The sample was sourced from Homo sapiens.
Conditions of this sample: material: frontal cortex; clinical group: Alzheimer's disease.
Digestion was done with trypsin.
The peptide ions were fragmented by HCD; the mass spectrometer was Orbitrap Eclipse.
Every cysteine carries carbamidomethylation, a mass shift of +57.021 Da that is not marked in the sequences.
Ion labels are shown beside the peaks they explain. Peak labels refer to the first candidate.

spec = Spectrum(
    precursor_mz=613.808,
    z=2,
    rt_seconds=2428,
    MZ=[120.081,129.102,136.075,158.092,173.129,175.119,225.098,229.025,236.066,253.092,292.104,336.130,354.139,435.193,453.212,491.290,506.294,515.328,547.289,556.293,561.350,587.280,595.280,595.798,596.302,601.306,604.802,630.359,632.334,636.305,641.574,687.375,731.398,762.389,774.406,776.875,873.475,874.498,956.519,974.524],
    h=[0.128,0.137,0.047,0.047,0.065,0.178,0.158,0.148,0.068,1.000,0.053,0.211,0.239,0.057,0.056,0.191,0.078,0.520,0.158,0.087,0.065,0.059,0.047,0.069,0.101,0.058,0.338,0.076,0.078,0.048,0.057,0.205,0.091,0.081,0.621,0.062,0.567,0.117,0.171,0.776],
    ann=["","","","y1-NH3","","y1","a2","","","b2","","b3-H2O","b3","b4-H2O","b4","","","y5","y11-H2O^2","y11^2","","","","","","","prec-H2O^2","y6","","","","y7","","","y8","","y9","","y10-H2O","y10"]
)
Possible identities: {"DHTVSGN[+0.9840]GLGIR": "confident"}
PTMs: deamidation on N7
Elemental formula: C50H83N17O19
Share of listed intensity explained: 75%
Organism: Homo sapiens
Order taken from the database: G8-I11